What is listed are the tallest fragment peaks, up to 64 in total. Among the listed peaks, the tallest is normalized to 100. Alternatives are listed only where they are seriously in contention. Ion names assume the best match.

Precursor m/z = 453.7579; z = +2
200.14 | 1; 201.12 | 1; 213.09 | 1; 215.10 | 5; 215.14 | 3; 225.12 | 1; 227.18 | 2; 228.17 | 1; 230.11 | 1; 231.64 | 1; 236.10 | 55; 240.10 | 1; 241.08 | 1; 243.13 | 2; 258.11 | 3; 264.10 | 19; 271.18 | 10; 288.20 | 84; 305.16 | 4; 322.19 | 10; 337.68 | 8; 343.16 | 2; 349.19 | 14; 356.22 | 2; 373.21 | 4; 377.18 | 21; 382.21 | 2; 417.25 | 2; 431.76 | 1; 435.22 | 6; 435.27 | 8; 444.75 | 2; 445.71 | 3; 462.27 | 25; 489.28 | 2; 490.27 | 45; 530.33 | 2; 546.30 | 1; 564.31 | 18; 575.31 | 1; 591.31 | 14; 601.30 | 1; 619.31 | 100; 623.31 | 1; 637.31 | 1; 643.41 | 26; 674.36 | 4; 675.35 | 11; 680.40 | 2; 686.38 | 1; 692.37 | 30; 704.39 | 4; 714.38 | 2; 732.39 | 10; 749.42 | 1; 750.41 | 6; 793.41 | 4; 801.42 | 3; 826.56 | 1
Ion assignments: {"b2-NH3": 213.09, "b2": 230.11, "y2-NH3": 271.18, "y2": 288.20, "y3": 435.27, "precursor-H2O++": 444.75, "y4-H2O": 546.30, "y4": 564.31, "a5": 591.31, "b5-H2O": 601.30, "b5": 619.31, "a6": 704.39, "b6-H2O": 714.38, "b6": 732.39}
Best match: QTLEFLR
Confidence: 0.90
Other contenders: none
PTMs: none
Calculated monoisotopic mass: 905.4971 Da
Bond coverage: 5 of 6
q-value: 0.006
Protein match: Ubiquilin-3 (UBQLN3, Q9H347)
Location: 219-225
Species: Homo sapiens
Neutral mass: 905.501 Da

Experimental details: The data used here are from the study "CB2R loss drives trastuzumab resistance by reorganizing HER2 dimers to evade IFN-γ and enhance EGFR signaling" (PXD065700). The sample material stems from Homo sapiens. Experimental condition: strain: HEK293T; material: cells; genotype: wild type. Digestion: trypsin. Which instrument and fragmentation? Q Exactive and HCD.